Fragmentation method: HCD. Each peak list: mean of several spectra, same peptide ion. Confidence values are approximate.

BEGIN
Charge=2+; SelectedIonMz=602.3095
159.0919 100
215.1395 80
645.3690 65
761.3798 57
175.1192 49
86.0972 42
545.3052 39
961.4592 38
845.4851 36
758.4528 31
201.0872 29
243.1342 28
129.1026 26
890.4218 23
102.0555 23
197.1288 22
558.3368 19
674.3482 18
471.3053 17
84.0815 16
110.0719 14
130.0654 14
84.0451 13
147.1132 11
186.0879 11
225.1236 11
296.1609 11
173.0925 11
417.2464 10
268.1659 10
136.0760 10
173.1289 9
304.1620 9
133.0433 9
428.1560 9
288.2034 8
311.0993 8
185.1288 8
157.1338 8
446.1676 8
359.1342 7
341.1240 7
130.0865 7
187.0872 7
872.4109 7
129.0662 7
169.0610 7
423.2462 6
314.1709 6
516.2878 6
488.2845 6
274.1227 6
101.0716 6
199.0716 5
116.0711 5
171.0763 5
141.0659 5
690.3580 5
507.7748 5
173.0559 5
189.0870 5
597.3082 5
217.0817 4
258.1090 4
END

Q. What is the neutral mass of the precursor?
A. Mass (neutral) 1202.604 Da, computed as (m/z − 1.00728) × 2.

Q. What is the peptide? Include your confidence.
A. {"GDWSLSSPAKR": 0.99}

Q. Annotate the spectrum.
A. {"84.08": "K-NH3 immonium", "86.10": "L/I immonium", "159.09": "W immonium", "173.06": "b2", "175.12": "y1", "341.12": "b3-H2O", "359.13": "b3", "423.25": "y8^2+", "428.16": "b4-H2O", "446.17": "b4", "471.31": "y4", "507.77": "y9-NH3^2+", "516.29": "y9^2+", "558.34": "y5", "645.37": "y6", "758.45": "y7", "845.49": "y8"}

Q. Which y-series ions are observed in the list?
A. y1, y4, y5, y6, y7, y8 and y9.

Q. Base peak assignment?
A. The annotation at m/z 159.0919 is W immonium, which stands for the immonium ion of tryptophan.

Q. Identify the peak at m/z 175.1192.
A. mz=175.1192; ion=y1; description=the last residue (R), charge 1+

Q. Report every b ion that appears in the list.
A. b2, b3 and b4.